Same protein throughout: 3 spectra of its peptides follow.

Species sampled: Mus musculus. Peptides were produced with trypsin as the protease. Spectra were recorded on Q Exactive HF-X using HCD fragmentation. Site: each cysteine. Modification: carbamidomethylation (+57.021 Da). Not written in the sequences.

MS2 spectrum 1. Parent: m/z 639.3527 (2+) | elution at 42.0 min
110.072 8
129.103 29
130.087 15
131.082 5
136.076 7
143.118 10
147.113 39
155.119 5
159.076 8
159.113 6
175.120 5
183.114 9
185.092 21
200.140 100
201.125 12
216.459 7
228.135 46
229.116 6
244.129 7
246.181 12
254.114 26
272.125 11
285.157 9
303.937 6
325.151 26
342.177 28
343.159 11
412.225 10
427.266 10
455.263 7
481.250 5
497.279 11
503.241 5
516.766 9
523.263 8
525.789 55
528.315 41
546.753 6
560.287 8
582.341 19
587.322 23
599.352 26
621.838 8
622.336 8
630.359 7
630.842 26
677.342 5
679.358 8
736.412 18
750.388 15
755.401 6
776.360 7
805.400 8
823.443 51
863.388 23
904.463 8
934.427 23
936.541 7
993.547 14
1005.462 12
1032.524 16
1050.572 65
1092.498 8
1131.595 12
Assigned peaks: 147.11 = y1; 246.18 = y2; 528.32 = y5; 599.35 = y6; 736.41 = y7; 823.44 = y8; 412.23 = y8^2; 993.55 = y10; 497.28 = y10^2; 1050.57 = y11; 525.79 = y11^2; 228.14 = b2; 285.16 = b3; 342.18 = b4; 455.26 = b5; 679.36 = b7; 750.39 = b8; 481.25 = b10^2; 1032.52 = b11; 516.77 = b11^2; 1131.60 = b12; 129.10 = y1-18; 130.09 = y1-17; 325.15 = b4-17; 200.14 = a2; 427.27 = a5; 630.84 = parent-17^2; 183.11 = int. IS-18; 201.13 = int. IS; 110.07 = Imm-H
Ranking:
- NLGGISHAPNAVK	0.99

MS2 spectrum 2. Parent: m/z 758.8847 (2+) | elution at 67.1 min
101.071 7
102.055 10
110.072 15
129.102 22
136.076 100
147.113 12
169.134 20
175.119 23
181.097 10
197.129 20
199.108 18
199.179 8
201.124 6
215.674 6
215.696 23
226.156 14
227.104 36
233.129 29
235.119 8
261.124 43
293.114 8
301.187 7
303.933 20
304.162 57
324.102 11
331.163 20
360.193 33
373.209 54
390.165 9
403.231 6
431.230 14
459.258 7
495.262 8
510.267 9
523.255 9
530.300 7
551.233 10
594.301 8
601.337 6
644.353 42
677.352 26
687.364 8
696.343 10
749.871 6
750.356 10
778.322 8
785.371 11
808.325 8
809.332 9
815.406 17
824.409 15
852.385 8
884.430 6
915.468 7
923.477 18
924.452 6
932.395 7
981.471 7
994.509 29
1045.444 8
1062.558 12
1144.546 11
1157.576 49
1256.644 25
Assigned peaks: 147.11 = y1; 373.21 = y3; 510.27 = y4; 696.34 = y5; 824.41 = y6; 923.48 = y7; 994.51 = y8; 1157.58 = y9; 1256.64 = y10; 677.35 = y11^2; 261.12 = b2; 360.19 = b3; 523.26 = b4; 594.30 = b5; 1144.55 = b9; 129.10 = y1-18; 233.13 = a2; 495.26 = a4; 749.87 = parent-18^2; 169.13 = int. PV-28; 197.13 = int. PV; 199.11 = int. PE-28; 227.10 = int. PE; 235.12 = int. HP; 431.23 = int. PVYA; 530.30 = int. PVYAV; 101.07 = Imm-Q; 102.06 = Imm-E; 110.07 = Imm-H; 136.08 = Imm-Y
Ranking:
- YPVYAVQWHPEK	0.99

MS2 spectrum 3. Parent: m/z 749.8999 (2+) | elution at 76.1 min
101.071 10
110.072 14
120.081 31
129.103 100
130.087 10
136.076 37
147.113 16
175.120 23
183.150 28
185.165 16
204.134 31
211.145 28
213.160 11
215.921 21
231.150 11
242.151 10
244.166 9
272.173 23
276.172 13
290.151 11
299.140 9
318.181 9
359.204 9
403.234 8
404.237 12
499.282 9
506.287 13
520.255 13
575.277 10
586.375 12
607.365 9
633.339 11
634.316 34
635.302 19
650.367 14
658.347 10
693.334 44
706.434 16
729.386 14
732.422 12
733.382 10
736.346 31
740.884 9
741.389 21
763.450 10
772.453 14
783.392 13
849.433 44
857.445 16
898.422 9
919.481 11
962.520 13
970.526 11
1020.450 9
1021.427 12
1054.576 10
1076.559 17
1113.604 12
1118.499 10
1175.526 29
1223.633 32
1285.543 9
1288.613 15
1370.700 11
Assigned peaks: 147.11 = y1; 204.13 = y2; 635.30 = y6; 736.35 = y7; 849.43 = y8; 962.52 = y9; 1076.56 = y10; 1223.63 = y11; 1370.70 = y12; 276.17 = b2; 650.37 = b5; 763.45 = b6; 129.10 = y1-18; 130.09 = y1-17; 520.26 = b4-17; 633.34 = b5-17; 741.39 = parent-17^2; 120.08 = Imm-F
Ranking:
- KFFNILTTNTDGK	0.99

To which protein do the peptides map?
Gamma-glutamyl hydrolase (Ggh, Q9Z0L8).

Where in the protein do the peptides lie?
KFFNILTTNTDGK (211-223), YPVYAVQWHPEK (235-246), NLGGISHAPNAVK (253-265).

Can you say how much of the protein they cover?
That is 38 of 317 residues, so 12%.